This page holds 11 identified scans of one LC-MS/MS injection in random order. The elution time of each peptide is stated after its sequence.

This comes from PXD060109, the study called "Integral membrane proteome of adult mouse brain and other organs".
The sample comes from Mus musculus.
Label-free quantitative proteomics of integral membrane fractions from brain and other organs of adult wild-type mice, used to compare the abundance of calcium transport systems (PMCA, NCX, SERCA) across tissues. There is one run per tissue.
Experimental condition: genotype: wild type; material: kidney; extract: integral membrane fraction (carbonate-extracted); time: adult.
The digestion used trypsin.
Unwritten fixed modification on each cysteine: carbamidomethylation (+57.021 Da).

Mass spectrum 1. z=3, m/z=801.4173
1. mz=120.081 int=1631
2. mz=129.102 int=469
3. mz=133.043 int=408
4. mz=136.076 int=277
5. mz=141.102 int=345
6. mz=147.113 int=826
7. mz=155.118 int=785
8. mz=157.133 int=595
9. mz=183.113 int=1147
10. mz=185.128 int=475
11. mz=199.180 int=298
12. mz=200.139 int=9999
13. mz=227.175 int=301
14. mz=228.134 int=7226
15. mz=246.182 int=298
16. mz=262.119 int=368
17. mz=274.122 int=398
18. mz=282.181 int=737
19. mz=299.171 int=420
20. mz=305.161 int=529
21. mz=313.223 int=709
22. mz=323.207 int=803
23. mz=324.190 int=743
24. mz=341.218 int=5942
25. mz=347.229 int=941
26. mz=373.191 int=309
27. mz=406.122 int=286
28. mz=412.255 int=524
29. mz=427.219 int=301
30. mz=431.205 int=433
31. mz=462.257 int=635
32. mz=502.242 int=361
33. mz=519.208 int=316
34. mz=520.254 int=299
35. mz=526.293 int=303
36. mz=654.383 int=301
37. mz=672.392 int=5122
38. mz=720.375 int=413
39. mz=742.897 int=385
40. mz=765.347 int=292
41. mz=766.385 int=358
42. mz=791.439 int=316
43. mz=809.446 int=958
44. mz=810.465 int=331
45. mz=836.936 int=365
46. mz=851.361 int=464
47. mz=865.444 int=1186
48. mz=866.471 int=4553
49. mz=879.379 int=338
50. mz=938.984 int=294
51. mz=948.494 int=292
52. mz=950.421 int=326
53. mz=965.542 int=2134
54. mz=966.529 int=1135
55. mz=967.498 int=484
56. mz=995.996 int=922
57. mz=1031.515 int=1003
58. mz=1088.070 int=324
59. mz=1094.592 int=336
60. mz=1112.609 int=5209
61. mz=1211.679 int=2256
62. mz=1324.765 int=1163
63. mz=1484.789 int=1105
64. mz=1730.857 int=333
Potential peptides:
- NLLAGGFGGMCLVFVGHPLDTVK - 99%
Marked peaks: 120.081 (immonium F), 129.102 (y(1)-H2O), 133.043 (immonium C(cam)), 147.113 (y(1)), 157.133 (internal LA-CO), 185.128 (internal LA), 199.180 (internal LL-CO), 200.139 (a(2)), 227.175 (internal LL), 228.134 (b(2)), 246.182 (y(2)), 262.119 (internal GGF), 274.122 (internal CL), 299.171 (internal LAGG), 313.223 (a(3)), 323.207 (b(3)-H2O), 324.190 (b(3)-NH3), 341.218 (b(3)), 347.229 (y(3)), 373.191 (internal CLV), 406.122 (internal GGMC), 412.255 (b(4)), 427.219 (internal PLDT), 462.257 (y(4)), 526.293 (b(6)), 654.383 (y(6)-H2O), 672.392 (y(6)), 742.897 (y(13) 2+), 791.439 (y(7)-H2O), 809.446 (y(7)), 836.936 (y(15) 2+), 865.444 (y(16) 2+), 866.471 (y(8)), 938.984 (y(17) 2+), 965.542 (y(9)), 967.498 (y(18) 2+), 995.996 (y(19) 2+), 1031.515 (y(20) 2+), 1088.070 (y(21) 2+), 1094.592 (y(10)-H2O), 1112.609 (y(10)), 1211.679 (y(11)), 1324.765 (y(12)), 1484.789 (y(13)), 1730.857 (b(17))
Elution time: 135.5 minutes

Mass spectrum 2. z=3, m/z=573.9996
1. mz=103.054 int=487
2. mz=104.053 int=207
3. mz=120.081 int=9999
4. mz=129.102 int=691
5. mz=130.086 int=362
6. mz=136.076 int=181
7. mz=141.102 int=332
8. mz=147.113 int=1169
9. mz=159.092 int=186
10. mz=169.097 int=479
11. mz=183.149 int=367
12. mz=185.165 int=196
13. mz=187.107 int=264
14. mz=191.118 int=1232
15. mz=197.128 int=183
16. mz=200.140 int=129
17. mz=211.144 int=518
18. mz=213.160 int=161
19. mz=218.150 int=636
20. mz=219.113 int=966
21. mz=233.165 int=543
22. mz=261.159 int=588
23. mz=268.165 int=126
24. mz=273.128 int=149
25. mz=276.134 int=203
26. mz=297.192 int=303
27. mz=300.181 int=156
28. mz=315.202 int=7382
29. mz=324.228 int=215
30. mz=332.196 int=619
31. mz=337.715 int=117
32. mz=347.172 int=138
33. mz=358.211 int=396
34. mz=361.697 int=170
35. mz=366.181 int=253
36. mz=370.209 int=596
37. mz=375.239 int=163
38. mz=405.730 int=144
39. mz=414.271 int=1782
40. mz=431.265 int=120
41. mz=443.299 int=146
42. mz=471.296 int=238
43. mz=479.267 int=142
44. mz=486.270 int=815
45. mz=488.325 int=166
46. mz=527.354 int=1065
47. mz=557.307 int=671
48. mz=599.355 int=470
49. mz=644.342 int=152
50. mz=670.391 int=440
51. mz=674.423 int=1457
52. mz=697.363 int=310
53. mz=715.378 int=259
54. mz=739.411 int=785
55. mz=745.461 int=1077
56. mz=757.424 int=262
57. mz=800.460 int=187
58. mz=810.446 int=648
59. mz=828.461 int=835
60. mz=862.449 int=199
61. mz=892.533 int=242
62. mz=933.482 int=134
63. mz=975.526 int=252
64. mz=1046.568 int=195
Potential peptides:
- LPLFQASAFAFLVPAK - 99%
Marked peaks: 120.081 (immonium F), 129.102 (y(1)-H2O), 130.086 (y(1)-NH3), 141.102 (internal PA-CO), 147.113 (y(1)), 169.097 (internal PA), 183.149 (a(2)), 185.165 (internal LV-CO), 191.118 (internal AF-CO), 197.128 (internal VP), 200.140 (y(2)-H2O), 211.144 (b(2)), 213.160 (internal LV), 218.150 (y(2)), 219.113 (internal AF), 233.165 (internal LF-CO), 261.159 (internal LF), 268.165 (internal VPA), 276.134 (internal FQ), 297.192 (y(3)-H2O), 315.202 (y(3)), 324.228 (b(3)), 332.196 (internal AFL), 337.715 (y(6) 2+), 347.172 (internal FQA), 358.211 (internal PLF), 366.181 (internal FAF), 414.271 (y(4)), 431.265 (internal AFLV), 443.299 (a(4)), 471.296 (b(4)), 479.267 (internal FAFL), 486.270 (internal PLFQ), 527.354 (y(5)), 557.307 (internal PLFQA), 599.355 (b(5)), 644.342 (internal PLFQAS), 670.391 (b(6)), 674.423 (y(6)), 739.411 (b(7)-H2O), 745.461 (y(7)), 757.424 (b(7)), 810.446 (b(8)-H2O), 828.461 (b(8)), 892.533 (y(8)), 975.526 (b(9)), 1046.568 (b(10))
Elution time: 139.6 minutes

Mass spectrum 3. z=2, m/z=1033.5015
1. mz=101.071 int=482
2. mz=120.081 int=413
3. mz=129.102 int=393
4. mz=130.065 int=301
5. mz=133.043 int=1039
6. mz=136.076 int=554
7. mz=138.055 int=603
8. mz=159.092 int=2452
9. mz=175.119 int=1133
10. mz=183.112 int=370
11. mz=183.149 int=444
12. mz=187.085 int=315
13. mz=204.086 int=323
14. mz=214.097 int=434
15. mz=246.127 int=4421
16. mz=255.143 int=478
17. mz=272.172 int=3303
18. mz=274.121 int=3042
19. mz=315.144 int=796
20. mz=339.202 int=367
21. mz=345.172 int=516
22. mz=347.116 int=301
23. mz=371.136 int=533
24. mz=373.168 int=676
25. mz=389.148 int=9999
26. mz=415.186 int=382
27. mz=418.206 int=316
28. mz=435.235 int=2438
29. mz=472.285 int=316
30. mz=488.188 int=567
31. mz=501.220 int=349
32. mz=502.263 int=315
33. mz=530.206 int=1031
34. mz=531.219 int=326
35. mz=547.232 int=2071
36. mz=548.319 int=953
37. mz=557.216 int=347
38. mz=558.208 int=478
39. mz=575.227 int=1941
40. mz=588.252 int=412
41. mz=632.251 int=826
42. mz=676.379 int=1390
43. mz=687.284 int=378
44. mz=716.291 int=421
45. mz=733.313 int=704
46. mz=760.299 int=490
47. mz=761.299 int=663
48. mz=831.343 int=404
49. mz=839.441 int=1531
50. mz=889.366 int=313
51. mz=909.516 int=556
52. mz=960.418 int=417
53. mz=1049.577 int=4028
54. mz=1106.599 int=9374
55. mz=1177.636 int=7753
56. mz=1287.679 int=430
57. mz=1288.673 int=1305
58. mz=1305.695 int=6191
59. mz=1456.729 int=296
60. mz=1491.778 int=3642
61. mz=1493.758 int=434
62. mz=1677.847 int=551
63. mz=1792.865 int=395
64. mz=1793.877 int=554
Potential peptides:
- CLDWWQAGPIYQIYPR - 99%
Marked peaks: 101.071 (immonium Q), 133.043 (a(1)), 136.076 (immonium Y), 159.092 (immonium W), 175.119 (y(1)), 246.127 (a(2)), 255.143 (y(2)-NH3), 272.172 (y(2)), 274.121 (b(2)), 315.144 (internal WQ), 339.202 (internal AGPI), 345.172 (internal WW-CO), 371.136 (b(3)-H2O), 373.168 (internal WW), 389.148 (b(3)), 418.206 (y(3)-NH3), 435.235 (y(3)), 502.263 (internal PIYQ), 547.232 (a(4)), 548.319 (y(4)), 557.216 (b(4)-H2O), 575.227 (b(4)), 676.379 (y(5)), 839.441 (y(6)), 889.366 (b(6)), 1049.577 (y(8)), 1106.599 (y(9)), 1177.636 (y(10)), 1288.673 (y(11)-NH3), 1305.695 (y(11)), 1491.778 (y(12)), 1677.847 (y(13)), 1792.865 (y(14)), 1793.877 (y(14) 13C)
Elution time: 135.5 minutes

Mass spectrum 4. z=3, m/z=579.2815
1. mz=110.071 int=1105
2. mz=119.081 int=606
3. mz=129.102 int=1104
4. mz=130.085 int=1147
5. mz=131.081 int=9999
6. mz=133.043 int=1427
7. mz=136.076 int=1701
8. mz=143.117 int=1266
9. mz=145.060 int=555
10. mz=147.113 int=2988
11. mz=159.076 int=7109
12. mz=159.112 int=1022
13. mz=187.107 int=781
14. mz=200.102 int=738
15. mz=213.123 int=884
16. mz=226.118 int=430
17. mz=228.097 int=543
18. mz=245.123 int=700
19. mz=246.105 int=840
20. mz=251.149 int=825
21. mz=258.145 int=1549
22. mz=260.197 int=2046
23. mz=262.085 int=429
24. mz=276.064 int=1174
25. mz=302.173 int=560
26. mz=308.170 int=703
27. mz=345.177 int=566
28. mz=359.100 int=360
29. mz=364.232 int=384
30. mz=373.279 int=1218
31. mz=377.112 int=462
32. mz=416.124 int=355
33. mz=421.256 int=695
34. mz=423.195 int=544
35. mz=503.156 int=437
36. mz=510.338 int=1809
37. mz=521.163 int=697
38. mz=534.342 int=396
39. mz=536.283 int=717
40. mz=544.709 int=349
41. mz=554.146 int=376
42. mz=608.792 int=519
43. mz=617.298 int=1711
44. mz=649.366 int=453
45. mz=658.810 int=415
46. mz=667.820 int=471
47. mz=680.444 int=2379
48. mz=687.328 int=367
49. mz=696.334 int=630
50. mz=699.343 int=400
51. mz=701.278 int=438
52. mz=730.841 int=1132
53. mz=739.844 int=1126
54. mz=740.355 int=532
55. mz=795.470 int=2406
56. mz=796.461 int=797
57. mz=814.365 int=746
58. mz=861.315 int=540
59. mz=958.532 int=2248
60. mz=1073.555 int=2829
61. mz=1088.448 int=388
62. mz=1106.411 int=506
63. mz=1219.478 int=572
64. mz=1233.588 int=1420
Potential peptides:
- SAVSGTCDYDGLHIIK - 99%
Marked peaks: 110.071 (immonium H), 129.102 (y(1)-H2O), 130.085 (y(1)-NH3), 131.081 (a(2)), 133.043 (immonium C(cam)), 136.076 (immonium Y), 145.060 (internal SG), 147.113 (y(1)), 159.076 (b(2)), 159.112 (internal VS-CO), 187.107 (internal VS), 251.149 (internal LH), 258.145 (b(3)), 260.197 (y(2)), 262.085 (internal TC), 276.064 (internal CD), 308.170 (internal GLH), 345.177 (b(4)), 359.100 (internal TCD-H2O), 364.232 (internal LHI), 373.279 (y(3)), 377.112 (internal TCD), 421.256 (internal GLHI), 423.195 (internal DGLH), 510.338 (y(4)), 617.298 (y(10) 2+), 658.810 (y(11)-H2O 2+), 667.820 (y(11) 2+), 680.444 (y(6)), 687.328 (y(12)-H2O 2+), 696.334 (y(12) 2+), 730.841 (y(13)-H2O 2+), 739.844 (y(13) 2+), 795.470 (y(7)), 958.532 (y(8)), 1073.555 (y(9)), 1233.588 (y(10))
Elution time: 82.0 minutes

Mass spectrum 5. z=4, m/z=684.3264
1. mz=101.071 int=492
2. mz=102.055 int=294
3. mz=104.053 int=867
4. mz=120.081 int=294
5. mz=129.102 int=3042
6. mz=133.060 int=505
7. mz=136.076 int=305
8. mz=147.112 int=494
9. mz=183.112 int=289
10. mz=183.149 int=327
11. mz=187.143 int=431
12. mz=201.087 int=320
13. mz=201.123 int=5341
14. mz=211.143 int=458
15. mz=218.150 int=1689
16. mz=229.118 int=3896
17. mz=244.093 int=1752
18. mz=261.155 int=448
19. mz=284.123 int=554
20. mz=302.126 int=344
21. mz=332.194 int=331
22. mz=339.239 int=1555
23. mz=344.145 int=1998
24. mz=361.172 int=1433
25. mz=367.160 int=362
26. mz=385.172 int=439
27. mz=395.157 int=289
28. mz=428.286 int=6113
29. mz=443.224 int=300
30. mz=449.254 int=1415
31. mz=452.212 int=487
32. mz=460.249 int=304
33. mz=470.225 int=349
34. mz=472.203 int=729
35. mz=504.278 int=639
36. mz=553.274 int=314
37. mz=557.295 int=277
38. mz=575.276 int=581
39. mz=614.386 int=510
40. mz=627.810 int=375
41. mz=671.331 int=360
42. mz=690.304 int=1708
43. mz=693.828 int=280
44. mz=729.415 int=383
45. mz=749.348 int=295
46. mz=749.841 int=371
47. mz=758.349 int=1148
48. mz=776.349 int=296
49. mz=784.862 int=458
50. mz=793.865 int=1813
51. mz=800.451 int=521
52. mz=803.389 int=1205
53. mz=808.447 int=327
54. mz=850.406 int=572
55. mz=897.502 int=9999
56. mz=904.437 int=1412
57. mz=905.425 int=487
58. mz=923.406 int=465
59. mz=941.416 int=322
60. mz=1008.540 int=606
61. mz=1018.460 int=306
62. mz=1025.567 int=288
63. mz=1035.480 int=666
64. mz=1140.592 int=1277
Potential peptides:
- KVEEANKAEENGSEALMTLDDQANK - 99%
Marked peaks: 101.071 (immonium Q), 102.055 (immonium E), 104.053 (immonium M), 129.102 (y(1)-H2O), 147.112 (y(1)), 211.143 (b(2)-NH3), 261.155 (y(2)), 332.194 (y(3)), 344.145 (internal LDD), 443.224 (y(4)-NH3), 460.249 (y(4)), 472.203 (internal LDDQ), 557.295 (b(5)), 575.276 (y(5)), 671.331 (b(6)), 690.304 (y(6)), 693.828 (b(13) 2+), 749.348 (b(14)-H2O 2+), 749.841 (b(14)-NH3 2+), 758.349 (b(14) 2+), 784.862 (b(15)-H2O 2+), 793.865 (b(15) 2+), 803.389 (y(7)), 850.406 (b(16) 2+), 904.437 (y(8)), 1018.460 (y(9)-NH3), 1035.480 (y(9))
Elution time: 81.0 minutes

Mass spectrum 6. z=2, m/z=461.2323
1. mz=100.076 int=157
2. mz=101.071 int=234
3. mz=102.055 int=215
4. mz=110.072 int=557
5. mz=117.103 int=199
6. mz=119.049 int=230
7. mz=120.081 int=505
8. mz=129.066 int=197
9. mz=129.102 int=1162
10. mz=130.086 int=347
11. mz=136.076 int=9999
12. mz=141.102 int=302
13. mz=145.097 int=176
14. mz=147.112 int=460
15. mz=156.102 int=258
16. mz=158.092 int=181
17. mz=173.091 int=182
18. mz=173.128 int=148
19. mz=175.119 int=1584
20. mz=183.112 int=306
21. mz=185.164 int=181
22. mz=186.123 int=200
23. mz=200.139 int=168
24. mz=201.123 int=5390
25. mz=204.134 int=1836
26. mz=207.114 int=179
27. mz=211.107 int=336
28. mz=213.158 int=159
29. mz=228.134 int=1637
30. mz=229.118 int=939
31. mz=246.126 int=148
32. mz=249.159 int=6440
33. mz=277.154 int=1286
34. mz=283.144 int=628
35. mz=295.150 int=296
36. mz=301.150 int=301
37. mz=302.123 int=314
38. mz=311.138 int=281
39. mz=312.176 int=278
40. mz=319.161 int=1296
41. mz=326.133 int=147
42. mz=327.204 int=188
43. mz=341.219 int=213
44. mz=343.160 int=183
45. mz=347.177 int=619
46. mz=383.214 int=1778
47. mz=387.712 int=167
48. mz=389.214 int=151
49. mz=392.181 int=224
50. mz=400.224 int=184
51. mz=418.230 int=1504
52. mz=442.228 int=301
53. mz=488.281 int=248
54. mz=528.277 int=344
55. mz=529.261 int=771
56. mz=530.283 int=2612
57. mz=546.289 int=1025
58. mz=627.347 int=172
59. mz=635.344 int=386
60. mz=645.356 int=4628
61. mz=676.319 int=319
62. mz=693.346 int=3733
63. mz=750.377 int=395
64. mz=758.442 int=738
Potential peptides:
- DIYFAHR - 98%
Marked peaks: 110.072 (immonium H), 120.081 (immonium F), 136.076 (immonium Y), 158.092 (y(1)-NH3), 175.119 (y(1)), 201.123 (a(2)), 211.107 (b(2)-H2O), 229.118 (b(2)), 283.144 (internal YF-CO), 295.150 (y(2)-NH3), 311.138 (internal YF), 312.176 (y(2)), 347.177 (y(5) 2+), 383.214 (y(3)), 392.181 (b(3)), 530.283 (y(4)), 676.319 (y(5)-NH3), 693.346 (y(5))
Another precursor seems to contribute: YIVQVDGK, 2+, precursor 461.26. Ions: 147.112 (y(1)), 204.134 (y(2)), 277.154 (b(2)), 319.161 (y(3)), 418.230 (y(4)), 546.289 (y(5)), 645.356 (y(6)), 758.442 (y(7))
Elution time: 56.3 minutes

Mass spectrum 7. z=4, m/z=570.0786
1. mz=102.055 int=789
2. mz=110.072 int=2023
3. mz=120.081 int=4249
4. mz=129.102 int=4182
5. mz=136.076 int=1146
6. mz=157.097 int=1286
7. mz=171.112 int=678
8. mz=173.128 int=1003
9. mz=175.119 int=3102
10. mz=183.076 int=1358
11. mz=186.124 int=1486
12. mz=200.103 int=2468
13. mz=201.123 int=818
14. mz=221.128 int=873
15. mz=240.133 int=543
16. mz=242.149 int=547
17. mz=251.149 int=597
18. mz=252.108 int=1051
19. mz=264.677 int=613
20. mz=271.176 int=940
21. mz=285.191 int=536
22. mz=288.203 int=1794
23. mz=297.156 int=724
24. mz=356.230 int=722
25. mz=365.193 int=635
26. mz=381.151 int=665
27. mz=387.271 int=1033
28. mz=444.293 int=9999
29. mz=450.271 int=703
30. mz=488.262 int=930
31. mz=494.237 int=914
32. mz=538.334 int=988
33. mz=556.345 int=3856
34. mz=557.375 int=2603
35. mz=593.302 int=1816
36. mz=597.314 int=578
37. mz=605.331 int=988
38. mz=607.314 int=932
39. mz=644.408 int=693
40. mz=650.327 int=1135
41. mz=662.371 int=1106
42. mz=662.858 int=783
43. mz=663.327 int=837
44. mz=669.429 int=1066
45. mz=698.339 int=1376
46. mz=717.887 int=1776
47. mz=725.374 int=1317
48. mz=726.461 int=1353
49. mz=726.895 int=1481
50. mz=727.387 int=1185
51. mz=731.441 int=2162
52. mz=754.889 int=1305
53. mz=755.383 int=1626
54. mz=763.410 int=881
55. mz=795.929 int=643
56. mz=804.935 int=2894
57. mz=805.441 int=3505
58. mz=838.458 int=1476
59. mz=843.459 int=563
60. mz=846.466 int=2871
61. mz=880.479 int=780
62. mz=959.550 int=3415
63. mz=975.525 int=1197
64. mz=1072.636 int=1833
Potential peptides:
- GKVASLIGVEGGHLIDSSLGVLR - 99%
Marked peaks: 102.055 (immonium E), 110.072 (immonium H), 129.102 (internal GV-CO), 157.097 (internal GV), 171.112 (internal VA), 173.128 (internal SL-CO), 175.119 (y(1)), 186.124 (b(2)), 201.123 (internal SL), 251.149 (internal HL), 252.108 (internal GGH), 271.176 (y(2)-NH3), 285.191 (b(3)), 288.203 (y(2)), 356.230 (b(4)), 365.193 (internal GGHL), 381.151 (internal EGGH), 387.271 (y(3)), 444.293 (y(4)), 538.334 (b(6)-H2O), 556.345 (b(6)), 557.375 (y(5)), 644.408 (y(6)), 662.371 (y(13) 2+), 669.429 (b(7)), 717.887 (y(14)-H2O 2+), 726.895 (y(14) 2+), 731.441 (y(7)), 795.929 (y(16)-H2O 2+), 804.935 (y(16) 2+), 805.441 (y(16) 2+ 13C), 846.466 (y(8)), 959.550 (y(9)), 1072.636 (y(10))
Elution time: 123.4 minutes

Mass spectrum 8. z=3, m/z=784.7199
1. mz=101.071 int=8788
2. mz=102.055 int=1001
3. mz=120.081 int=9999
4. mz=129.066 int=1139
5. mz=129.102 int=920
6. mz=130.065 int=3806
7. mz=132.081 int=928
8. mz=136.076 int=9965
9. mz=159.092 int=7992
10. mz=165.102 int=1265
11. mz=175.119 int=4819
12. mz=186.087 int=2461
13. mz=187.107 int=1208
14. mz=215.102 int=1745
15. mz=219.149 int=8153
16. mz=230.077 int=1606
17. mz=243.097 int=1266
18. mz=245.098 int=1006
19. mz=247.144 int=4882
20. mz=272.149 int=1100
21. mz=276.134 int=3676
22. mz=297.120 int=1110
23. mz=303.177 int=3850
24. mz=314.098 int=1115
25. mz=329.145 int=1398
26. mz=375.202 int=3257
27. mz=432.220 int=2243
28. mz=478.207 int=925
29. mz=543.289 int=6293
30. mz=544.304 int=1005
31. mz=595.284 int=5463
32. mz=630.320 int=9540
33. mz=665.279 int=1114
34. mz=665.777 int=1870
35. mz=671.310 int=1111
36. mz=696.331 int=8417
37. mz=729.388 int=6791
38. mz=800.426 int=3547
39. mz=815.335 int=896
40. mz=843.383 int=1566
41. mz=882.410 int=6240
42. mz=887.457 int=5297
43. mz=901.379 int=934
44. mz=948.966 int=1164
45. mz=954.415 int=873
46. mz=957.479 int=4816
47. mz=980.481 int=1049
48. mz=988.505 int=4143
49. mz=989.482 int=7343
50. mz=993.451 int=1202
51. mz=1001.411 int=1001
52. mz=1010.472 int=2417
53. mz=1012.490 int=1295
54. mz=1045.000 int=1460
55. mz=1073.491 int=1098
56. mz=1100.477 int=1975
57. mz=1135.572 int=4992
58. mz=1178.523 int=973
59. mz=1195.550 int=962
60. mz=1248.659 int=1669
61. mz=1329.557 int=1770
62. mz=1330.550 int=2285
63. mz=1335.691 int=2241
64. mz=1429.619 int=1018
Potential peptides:
- VFQPM(+15.99)FNHSIFTSAVSPAAER - 99%
Marked peaks: 101.071 (immonium Q), 102.055 (immonium E), 120.081 (immonium F), 175.119 (y(1)), 187.107 (internal VS), 219.149 (a(2)), 247.144 (b(2)), 272.149 (y(5) 2+), 276.134 (internal FQ), 375.202 (b(3)), 543.289 (y(5)), 630.320 (y(6)), 729.388 (y(7)), 800.426 (y(8)), 887.457 (y(9)), 980.481 (b(18)-H2O 2+), 988.505 (y(10)), 989.482 (b(18) 2+), 1045.000 (y(19)-NH3 2+), 1135.572 (y(11)), 1248.659 (y(12)), 1335.691 (y(13))
Elution time: 106.1 minutes

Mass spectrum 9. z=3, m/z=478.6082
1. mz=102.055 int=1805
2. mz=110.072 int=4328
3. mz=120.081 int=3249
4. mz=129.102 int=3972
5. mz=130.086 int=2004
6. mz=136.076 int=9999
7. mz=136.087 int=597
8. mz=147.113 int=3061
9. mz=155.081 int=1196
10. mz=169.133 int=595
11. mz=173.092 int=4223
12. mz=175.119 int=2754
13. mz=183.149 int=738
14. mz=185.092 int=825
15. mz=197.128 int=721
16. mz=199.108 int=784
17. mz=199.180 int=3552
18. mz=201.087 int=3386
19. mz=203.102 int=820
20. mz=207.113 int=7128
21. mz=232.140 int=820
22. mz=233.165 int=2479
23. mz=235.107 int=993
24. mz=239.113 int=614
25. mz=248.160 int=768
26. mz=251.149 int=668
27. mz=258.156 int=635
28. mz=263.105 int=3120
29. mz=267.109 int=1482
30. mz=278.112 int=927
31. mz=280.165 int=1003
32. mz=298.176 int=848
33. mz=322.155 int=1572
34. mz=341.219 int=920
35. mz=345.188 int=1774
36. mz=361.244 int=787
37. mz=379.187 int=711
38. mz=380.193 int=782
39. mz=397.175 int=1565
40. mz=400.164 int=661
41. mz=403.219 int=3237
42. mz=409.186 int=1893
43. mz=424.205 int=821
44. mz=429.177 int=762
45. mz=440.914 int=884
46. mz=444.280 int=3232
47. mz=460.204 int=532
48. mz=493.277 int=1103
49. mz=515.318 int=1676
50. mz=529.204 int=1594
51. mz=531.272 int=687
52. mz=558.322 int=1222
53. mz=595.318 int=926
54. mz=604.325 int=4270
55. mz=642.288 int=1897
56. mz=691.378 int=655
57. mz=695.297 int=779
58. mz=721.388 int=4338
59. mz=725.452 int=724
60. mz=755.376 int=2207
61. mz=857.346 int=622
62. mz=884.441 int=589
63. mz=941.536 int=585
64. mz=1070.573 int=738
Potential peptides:
- LLHESHLKDLTK - 99%
Marked peaks: 102.055 (immonium E), 110.072 (immonium H), 129.102 (y(1)-H2O), 130.086 (y(1)-NH3), 147.113 (y(1)), 199.180 (a(2)), 248.160 (y(2)), 361.244 (y(3)), 403.219 (y(10) 3+), 440.914 (y(11) 3+), 493.277 (b(4)), 595.318 (y(10)-H2O 2+), 604.325 (y(10) 2+), 941.536 (y(8)), 1070.573 (y(9))
Elution time: 47.8 minutes

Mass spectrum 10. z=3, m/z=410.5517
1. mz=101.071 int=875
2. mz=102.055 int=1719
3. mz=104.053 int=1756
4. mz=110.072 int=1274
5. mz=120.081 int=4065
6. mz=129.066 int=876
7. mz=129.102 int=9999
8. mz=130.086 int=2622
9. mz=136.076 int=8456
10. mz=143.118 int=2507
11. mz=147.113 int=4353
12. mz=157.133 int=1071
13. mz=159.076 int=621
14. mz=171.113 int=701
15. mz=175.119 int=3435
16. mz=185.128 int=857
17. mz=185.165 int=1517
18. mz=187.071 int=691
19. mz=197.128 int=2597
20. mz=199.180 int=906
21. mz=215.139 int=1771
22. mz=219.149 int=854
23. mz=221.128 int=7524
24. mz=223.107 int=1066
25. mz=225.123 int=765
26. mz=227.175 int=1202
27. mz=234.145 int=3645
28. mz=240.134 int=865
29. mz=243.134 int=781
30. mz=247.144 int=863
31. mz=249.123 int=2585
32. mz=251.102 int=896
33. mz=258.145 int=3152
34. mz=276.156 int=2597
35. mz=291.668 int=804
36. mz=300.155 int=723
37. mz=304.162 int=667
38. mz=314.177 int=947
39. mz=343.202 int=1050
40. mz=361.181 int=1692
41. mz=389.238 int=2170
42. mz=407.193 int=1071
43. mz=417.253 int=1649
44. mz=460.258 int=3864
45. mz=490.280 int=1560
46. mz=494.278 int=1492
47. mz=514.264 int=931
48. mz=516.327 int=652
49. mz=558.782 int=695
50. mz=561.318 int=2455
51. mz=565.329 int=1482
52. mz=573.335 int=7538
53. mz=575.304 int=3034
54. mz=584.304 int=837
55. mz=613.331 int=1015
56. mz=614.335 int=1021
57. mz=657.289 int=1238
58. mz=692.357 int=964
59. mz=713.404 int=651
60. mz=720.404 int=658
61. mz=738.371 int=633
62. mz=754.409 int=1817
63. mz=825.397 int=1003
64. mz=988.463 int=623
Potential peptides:
- IKYSYDALEK - 99%
Marked peaks: 102.055 (immonium E), 129.102 (y(1)-H2O), 130.086 (y(1)-NH3), 136.076 (immonium Y), 147.113 (y(1)), 258.145 (y(2)-H2O), 276.156 (y(2)), 300.155 (internal DAL), 389.238 (y(3)), 558.782 (y(9) 2+), 575.304 (y(5)), 738.371 (y(6)), 825.397 (y(7)), 988.463 (y(8))
Elution time: 62.5 minutes

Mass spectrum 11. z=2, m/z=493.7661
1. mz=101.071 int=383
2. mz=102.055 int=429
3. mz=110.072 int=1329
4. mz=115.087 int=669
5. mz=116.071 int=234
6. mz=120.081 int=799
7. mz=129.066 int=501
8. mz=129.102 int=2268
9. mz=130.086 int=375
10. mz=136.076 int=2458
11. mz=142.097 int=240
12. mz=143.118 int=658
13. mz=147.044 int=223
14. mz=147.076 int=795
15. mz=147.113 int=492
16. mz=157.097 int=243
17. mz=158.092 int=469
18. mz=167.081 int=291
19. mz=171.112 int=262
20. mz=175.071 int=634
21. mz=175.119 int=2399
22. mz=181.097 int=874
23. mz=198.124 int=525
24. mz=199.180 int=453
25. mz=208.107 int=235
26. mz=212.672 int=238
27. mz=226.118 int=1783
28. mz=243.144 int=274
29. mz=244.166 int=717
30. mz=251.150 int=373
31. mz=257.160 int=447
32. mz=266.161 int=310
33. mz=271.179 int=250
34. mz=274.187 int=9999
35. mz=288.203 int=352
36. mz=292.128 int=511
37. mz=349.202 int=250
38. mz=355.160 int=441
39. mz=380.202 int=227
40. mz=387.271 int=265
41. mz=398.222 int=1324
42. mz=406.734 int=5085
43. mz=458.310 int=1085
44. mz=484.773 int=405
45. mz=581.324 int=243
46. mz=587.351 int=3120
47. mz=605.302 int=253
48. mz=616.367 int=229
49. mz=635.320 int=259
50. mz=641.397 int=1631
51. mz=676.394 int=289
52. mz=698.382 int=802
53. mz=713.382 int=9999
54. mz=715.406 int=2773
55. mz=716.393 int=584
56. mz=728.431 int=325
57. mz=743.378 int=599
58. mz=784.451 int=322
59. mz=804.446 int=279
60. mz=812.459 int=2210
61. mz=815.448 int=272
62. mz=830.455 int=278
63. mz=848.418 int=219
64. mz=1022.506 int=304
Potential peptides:
- SSPQEAVLR - 99%
Marked peaks: 101.071 (immonium Q), 102.055 (immonium E), 147.076 (a(2)), 158.092 (y(1)-NH3), 175.071 (b(2)), 175.119 (y(1)), 271.179 (y(2)-NH3), 288.203 (y(2)), 349.202 (y(6)-H2O 2+), 355.160 (internal PQE), 387.271 (y(3)), 398.222 (y(7)-NH3 2+), 406.734 (y(7) 2+), 458.310 (y(4)), 587.351 (y(5)), 698.382 (y(6)-NH3), 715.406 (y(6)), 812.459 (y(7))
Elution time: 45.4 minutes